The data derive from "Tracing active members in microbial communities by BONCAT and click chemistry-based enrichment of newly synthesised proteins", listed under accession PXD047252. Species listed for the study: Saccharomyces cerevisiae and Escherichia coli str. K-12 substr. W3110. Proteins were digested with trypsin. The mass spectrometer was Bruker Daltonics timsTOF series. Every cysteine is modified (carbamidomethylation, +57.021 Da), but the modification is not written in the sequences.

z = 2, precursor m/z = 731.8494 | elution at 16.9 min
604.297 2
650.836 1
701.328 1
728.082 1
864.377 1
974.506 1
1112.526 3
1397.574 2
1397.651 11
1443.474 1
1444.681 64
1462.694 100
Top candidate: KDNAAVMEGSEVGR, probability 0.60
Fragment matches: {"y6": 604.30, "y8": 864.38, "prec": 1462.69}